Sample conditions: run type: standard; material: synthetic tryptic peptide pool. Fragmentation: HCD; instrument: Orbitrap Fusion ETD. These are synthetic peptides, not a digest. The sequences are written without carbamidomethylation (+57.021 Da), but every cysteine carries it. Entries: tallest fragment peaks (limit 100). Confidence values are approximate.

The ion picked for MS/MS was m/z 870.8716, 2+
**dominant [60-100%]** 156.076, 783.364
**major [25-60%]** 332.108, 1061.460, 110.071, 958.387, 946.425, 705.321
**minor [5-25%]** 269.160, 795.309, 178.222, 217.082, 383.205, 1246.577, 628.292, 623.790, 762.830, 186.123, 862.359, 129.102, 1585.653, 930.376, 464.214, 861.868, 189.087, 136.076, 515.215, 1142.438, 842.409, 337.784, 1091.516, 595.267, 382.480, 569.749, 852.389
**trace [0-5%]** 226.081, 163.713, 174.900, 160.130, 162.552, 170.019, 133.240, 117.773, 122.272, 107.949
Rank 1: SEDYGKDYPSSENLH
Conf.: 99%
Close rivals: n/a
Modifications: none
Calculated monoisotopic mass: 1739.7275 Da
Annotated peaks: 156.076 is y(1); 269.160 is y(2); 383.205 is y(3); 783.364 is y(7); 946.425 is y(8); 1061.460 is y(9); 595.267 is y(10)^2; 1246.577 is y(11); 623.790 is y(11)^2; 705.321 is y(12)^2; 762.830 is y(13)^2; 217.082 is b(2); 332.108 is b(3); 795.309 is b(7); 958.387 is b(8); 1142.438 is b(10); 1585.653 is b(14); 189.087 is a(2); 930.376 is a(8); 861.868 is p-H2O^2; 862.359 is p-NH3^2; 186.123 is internal GK; 464.214 is internal DYGK; 515.215 is internal PSSEN; 628.292 is internal PSSENL; 110.071 is imm H; 136.076 is imm Y